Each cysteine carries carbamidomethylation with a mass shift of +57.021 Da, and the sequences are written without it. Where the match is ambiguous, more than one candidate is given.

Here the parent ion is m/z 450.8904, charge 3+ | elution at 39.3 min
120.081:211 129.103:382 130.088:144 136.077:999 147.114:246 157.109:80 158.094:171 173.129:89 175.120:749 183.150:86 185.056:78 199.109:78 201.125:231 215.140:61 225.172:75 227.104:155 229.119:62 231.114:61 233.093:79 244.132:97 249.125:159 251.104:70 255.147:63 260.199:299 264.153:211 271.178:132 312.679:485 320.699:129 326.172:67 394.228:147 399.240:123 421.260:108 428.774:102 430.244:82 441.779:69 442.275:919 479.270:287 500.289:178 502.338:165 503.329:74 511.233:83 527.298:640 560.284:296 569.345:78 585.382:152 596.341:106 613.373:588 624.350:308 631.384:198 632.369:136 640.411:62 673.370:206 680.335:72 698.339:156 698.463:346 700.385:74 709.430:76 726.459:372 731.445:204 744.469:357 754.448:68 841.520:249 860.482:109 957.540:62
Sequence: YDDPEVQ(deam)KDIK
Probability: 80%
Measured neutral mass: 1349.649 Da
Identified fragments: 147.114 [y1], 260.199 [y2], 503.329 [y4], 632.369 [y5], 731.445 [y6], 860.482 [y7], 957.540 [y8], 479.270 [y8++], 129.103 [y1-H2O], 130.088 [y1-NH3], 251.104 [a2], 136.077 [Y immonium]

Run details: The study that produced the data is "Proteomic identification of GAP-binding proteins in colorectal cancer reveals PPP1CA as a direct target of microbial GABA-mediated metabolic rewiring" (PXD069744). Source organism: Homo sapiens. The sample: strain: RKO; material: cell lysate; health: colorectal cancer; treatment: glyceraldehyde 3-phosphate. Protein digestion was performed with trypsin. Mass spectrometer: Orbitrap Fusion Lumos. Fragmentation method: HCD.